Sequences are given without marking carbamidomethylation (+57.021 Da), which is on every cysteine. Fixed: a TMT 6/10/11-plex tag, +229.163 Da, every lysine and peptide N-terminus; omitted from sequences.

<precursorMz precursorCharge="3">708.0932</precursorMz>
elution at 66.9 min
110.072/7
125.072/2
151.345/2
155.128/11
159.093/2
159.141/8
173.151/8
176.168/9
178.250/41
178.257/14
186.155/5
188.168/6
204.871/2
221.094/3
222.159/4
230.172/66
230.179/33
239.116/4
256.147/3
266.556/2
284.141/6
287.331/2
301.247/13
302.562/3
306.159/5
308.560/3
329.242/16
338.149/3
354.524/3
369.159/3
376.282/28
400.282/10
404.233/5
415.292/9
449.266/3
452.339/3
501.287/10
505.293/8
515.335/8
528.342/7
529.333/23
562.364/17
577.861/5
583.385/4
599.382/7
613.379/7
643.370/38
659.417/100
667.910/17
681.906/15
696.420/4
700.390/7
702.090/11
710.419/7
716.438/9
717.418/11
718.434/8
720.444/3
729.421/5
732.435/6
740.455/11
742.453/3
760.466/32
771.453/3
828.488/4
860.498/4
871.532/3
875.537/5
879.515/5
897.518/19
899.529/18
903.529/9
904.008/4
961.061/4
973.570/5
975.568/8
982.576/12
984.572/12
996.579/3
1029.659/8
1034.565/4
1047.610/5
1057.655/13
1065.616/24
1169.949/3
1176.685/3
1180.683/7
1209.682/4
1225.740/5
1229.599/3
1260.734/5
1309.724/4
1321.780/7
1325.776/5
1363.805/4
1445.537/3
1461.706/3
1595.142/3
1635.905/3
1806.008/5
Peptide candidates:
- VAQDGKPAHTPWK (prob. 99%)
Chemical formula: C89[13C]12H159N22[15N]3O24 | Monoisotopic mass: 2121.2303 Da | Precursor mass error: +12.9 ppm | Bonds covered: 12 of 12 | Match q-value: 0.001 | Protein's organism: Desulfitobacterium hafniense
Assignments: y3 = 659.417 | tag ion = 230.172 | b4 = 643.370 | y4 = 760.466 | y1 = 376.282 | y7 = 1065.616 | b6(2+) = 529.333 | y5 = 897.518 | y2 = 562.364 | b1 = 329.242 | b9(2+) = 681.906 | b6 = 1057.655 | a1 = 301.247 | y9(2+) = 740.455 | prec-H2O(3+) = 702.090 | b2 = 400.282 | GK internal = 415.292 | a6 = 1029.659 | H immonium = 110.072 | b8(2+) = 613.379 | b5 = 700.390 | b3 = 528.342 | PW internal = 284.141 | b10(2+) = 732.435 | b8 = 1225.740 | y5-H2O = 879.515 | b7(2+) = 577.861 | y7-H2O = 1047.610 | PAH internal = 306.159 | GKPA internal = 583.385 | HT internal = 239.116 | y4-H2O = 742.453 | y5(2+) = 449.266 | PW-CO internal = 256.147 | W immonium = 159.093

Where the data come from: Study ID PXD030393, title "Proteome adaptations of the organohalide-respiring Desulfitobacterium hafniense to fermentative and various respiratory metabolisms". Sample origin: Desulfitobacterium hafniense DCB-2. Recorded for this sample: strain: DCB-2; material: cells; extract: OFF-Gel peptide fraction; fraction: 11. The protein sample was treated with trypsin for digestion. Precursors were fragmented using HCD; instrument: Orbitrap Fusion Lumos.